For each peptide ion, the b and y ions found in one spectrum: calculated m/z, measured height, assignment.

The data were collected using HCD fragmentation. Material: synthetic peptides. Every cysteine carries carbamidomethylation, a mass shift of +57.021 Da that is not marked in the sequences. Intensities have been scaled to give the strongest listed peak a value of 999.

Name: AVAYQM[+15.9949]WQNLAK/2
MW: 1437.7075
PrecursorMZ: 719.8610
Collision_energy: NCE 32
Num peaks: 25
147.1128 249 y1
171.1128 999 b2
218.1499 386 y2
242.1499 780 b3
331.2340 145 y3
380.2110 12 y6 2+
405.2133 63 b4
445.2769 380 y4
453.7287 19 y7 2+
517.7581 135 y8 2+
533.2719 27 b5
573.3355 256 y5
599.2897 161 y9 2+
634.8082 37 y10 2+
680.3073 31 b6
684.3425 9 y11 2+
759.4148 490 y6
866.3865 17 b7
906.4502 439 y7
994.4451 13 b8
1034.5088 295 y8
1108.4880 12 b9
1197.5721 169 y9
1221.5721 13 b10
1268.6093 200 y10

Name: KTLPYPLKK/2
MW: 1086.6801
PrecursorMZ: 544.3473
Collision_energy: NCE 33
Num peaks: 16
147.1128 443 y1
230.1499 108 b2
275.2078 251 y2
343.2340 125 b3
373.2340 71 y6 2+
388.2918 29 y3
429.7760 36 y7 2+
485.3446 849 y4
603.3501 94 b5
648.4079 125 y5
700.4028 24 b6
745.4607 999 y6
813.4869 94 b7
858.5447 347 y7
941.5818 118 b8
959.5924 453 y8

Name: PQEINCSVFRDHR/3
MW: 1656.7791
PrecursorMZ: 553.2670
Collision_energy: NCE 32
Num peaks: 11
175.1190 186 y1
226.1186 258 b2
312.1779 999 y2
355.1612 108 b3
538.7563 14 y8 2+
595.7778 122 y9 2+
652.3198 204 y10 2+
673.8115 195 b11 2+
716.8411 642 y11 2+
742.3410 13 b12 2+
780.8704 469 y12 2+

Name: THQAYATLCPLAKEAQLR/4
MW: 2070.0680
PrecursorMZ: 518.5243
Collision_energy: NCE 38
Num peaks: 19
175.1190 999 y1
239.1139 413 b2
288.2030 154 y2
367.1725 326 b3
408.2403 189 y7 2+
438.2096 340 b4
464.7823 105 y8 2+
487.2987 320 y4
513.3087 588 y9 2+
593.3240 393 y10 2+
595.2980 109 b16 3+
601.2729 238 b5
616.3413 502 y5
649.8661 93 y11 2+
672.3100 171 b6
744.4363 368 y6
815.4734 581 y7
928.5574 144 y8
1025.6102 430 y9

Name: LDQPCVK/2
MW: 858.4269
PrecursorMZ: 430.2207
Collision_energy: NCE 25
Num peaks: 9
147.1128 382 y1
229.1183 425 b2
246.1812 46 y2
316.1653 43 y5 2+
357.1768 196 b3
406.2119 62 y3
503.2646 999 y4
631.3232 391 y5
746.3502 610 y6

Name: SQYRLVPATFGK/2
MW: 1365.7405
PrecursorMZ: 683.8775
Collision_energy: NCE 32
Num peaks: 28
147.1128 323 y1
204.1343 975 y2
216.0979 132 b2
310.6738 7 y6 2+
351.2027 608 y3
360.2080 56 y7 2+
374.2110 36 b6 2+
379.1612 12 b3
422.7374 74 b7 2+
452.2504 262 y4
458.2560 59 b8 2+
508.7798 80 b9 2+
523.2875 59 y5
535.2623 123 b4
582.3140 6 b10 2+
610.8248 15 b11 2+
620.3402 698 y6
640.3615 8 y11 2+
648.3464 166 b5
719.4086 415 y7
747.4148 999 b6
832.4927 35 y8
844.4676 16 b7
915.5047 347 b8
1016.5524 596 b9
1151.6571 46 y10
1163.6207 340 b10
1220.6422 253 b11

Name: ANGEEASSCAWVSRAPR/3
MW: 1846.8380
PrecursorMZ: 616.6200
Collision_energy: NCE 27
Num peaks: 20
175.1190 22 y1
186.0873 153 b2
243.1088 59 b3
272.1717 7 y2
293.6746 5 y5 2+
343.2088 26 y3
372.1514 31 b4
436.2485 20 y7 2+
471.7670 21 y8 2+
501.1940 15 b5
551.7823 77 y9 2+
595.2984 283 y10 2+
638.8144 707 y11 2+
674.3329 920 y12 2+
738.8542 999 y13 2+
803.3755 235 y14 2+
831.8863 951 y15 2+
837.3705 18 b16 2+
871.4897 4 y7
888.9077 32 y16 2+

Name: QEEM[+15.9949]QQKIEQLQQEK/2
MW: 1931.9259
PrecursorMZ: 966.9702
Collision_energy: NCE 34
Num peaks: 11
147.1128 446 y1
258.1085 756 b2
276.1554 554 y2
404.2140 434 y3
532.2725 572 y4
534.1865 351 b4
645.3566 573 y5
773.4152 308 y6
902.4578 999 y7
1015.5419 926 y8
1143.6368 572 y9

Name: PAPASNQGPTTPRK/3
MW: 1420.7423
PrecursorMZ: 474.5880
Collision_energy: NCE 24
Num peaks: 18
147.1128 11 y1
169.0972 239 b2
337.1870 17 b4
350.2110 56 y6 2+
378.7218 33 y7 2+
400.2667 33 y3
424.2191 10 b5
442.7511 9 y8 2+
501.3144 18 y4
538.2620 16 b6
543.2885 43 y10 2+
578.8071 52 y11 2+
602.3621 20 y5
627.3335 999 y12 2+
662.8521 102 y13 2+
699.4148 88 y6
756.4363 64 y7
884.4948 9 y8

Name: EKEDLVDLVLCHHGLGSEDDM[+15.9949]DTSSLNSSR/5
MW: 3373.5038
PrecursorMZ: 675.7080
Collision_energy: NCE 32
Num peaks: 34
175.1190 125 y1
258.1448 72 b2
262.1510 83 y2
288.6586 34 y5 2+
332.1747 18 y6 2+
349.1830 204 y3
357.6871 19 b6 2+
375.6907 21 y7 2+
387.1874 59 b3
415.2005 37 b7 2+
426.2145 20 y8 2+
463.2259 726 y4
471.7426 25 b8 2+
502.2144 60 b4
576.3100 415 y5
615.2985 131 b5
663.3420 760 y6
714.3668 172 b6
716.3406 91 b19 3+
750.3741 999 y7
754.6829 225 b20 3+
794.8931 26 b13 2+
803.6948 44 b21 3+
823.4037 42 b14 2+
829.3938 222 b7
842.0370 28 b22 3+
849.3797 37 y23 3+
851.4218 194 y8
875.7196 23 b23 3+
879.9458 29 b15 2+
942.4778 112 b8
966.4487 133 y9
1041.5463 33 b9
1131.5208 36 b20 2+

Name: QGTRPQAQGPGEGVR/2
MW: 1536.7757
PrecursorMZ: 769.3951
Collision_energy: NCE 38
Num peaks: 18
175.1190 538 y1
186.0873 61 b2
331.2088 456 y3
443.2361 231 b4
539.7731 41 b11 2+
548.2807 175 y11 2+
614.3256 203 y6
668.3475 57 b6
671.3471 255 y7
739.3846 132 b7
799.4057 151 y8
867.4431 170 b8
870.4428 206 y9
924.4646 77 b9
1078.5388 140 b11
1095.5542 999 y11
1207.5814 165 b12
1264.6029 48 b13